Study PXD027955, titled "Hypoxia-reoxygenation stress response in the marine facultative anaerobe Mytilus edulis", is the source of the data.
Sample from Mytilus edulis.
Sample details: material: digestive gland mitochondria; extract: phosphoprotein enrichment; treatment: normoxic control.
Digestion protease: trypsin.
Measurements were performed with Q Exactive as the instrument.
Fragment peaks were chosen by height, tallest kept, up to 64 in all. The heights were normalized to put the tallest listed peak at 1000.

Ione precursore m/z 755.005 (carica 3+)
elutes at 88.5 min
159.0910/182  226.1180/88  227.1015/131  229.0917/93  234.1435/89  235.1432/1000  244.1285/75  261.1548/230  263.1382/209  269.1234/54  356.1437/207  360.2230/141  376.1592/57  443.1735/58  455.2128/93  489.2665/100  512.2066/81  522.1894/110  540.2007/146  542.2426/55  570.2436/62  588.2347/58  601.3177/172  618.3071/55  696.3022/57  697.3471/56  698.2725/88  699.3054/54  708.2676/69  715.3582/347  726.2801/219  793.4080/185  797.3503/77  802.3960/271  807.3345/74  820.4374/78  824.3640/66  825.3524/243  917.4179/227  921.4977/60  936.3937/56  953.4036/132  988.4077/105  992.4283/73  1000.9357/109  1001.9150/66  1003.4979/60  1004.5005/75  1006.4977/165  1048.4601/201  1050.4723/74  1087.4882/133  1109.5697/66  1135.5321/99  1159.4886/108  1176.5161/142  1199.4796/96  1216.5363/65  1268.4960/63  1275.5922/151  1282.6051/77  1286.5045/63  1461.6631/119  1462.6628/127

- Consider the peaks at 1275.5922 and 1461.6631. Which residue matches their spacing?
  Spacing 186.0709 -> tryptophan (W), residue mass 186.0793.

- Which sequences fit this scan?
  YVEDASHWVQMDSPEEVNK - firm, 99%

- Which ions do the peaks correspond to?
  159.0910 immonium W, 227.1015 int. PE, 235.1432 a2, 244.1285 y2-NH3, 261.1548 y2, 263.1382 b2, 356.1437 int. PEE, 360.2230 y3, 443.1735 int. SPEE, 455.2128 int. PEEV, 489.2665 y4, 618.3071 y5, 697.3471 y6-H2O, 715.3582 y6, 802.3960 y7, 917.4179 y8, 988.4077 b8, 992.4283 y17-NH3++, 1000.9357 y17++, 1001.9150 b17++, 1048.4601 y9, 1050.4723 y18++, 1087.4882 b9, 1159.4886 y10-NH3, 1176.5161 y10, 1275.5922 y11, 1461.6631 y12, 1462.6628 y12 13C

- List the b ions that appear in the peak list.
  b2, b8, b9 and b17.

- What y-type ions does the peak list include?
  y2, y3, y4, y5, y6, y7, y8, y9, y10, y11, y12, y17 and y18.

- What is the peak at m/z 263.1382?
  The peak at m/z 263.1382 comes from b2, that is, the first 2 residues (YV), charge 1+.